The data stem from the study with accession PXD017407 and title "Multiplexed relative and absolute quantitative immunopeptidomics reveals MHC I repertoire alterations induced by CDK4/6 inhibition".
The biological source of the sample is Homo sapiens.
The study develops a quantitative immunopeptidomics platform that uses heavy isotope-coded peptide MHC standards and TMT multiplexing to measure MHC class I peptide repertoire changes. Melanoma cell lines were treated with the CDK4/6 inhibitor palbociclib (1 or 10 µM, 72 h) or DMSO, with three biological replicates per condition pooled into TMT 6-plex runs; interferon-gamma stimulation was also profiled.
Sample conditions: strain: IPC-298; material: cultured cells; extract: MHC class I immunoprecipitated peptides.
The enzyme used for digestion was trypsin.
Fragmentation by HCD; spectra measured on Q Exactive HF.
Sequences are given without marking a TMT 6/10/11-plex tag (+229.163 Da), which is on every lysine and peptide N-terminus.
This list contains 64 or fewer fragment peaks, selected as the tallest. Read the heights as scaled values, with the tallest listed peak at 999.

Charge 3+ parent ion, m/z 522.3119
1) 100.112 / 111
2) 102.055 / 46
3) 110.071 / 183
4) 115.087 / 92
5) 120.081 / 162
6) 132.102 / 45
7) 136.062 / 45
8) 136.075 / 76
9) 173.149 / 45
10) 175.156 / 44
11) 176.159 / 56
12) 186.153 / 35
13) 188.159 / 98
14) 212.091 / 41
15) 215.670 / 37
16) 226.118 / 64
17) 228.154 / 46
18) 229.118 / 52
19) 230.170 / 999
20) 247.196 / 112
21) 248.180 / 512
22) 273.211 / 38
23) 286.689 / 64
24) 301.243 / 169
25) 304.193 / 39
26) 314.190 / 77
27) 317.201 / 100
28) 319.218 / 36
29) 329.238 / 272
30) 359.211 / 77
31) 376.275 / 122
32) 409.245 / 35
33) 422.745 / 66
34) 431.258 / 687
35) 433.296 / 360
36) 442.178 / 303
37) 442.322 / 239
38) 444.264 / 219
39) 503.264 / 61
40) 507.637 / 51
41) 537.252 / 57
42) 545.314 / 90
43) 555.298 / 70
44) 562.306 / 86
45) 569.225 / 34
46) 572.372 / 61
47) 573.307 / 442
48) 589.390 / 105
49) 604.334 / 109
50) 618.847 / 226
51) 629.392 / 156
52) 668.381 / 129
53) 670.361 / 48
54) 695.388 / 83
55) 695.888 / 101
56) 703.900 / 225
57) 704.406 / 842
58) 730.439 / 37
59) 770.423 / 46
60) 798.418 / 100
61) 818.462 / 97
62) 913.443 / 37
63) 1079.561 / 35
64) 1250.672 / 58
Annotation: 376.275 = y1 | 433.296 = y2 | 431.258 = y6^2+ | 562.306 = y8^2+ | 618.847 = y9^2+ | 329.238 = b1 | 442.322 = b2 | 589.390 = b3 | 818.462 = b5 | 572.372 = y3-17 | 286.689 = y3-17^2+ | 629.392 = y4-17 | 730.439 = y5-17 | 422.745 = y6-17^2+ | 301.243 = a1 | 120.081 = imm(F) | 230.170 = whole tag
Best hit: VLFDNTGRGK
Confidence: 0.99
Alternatives: none in contention
Elemental formula: C64[13C]8H119N17[15N]2O19; Monoisotopic mass: 1563.9139 Da; Mass error: -0.0 ppm; Explained intensity: 43%; Bonds covered: 7 of 9; Protein: AP-1 complex subunit mu-1 (AP1M1, Q9BXS5); Position in protein: 218-227; Protein's organism: Homo sapiens; Measured neutral mass: 1563.914 Da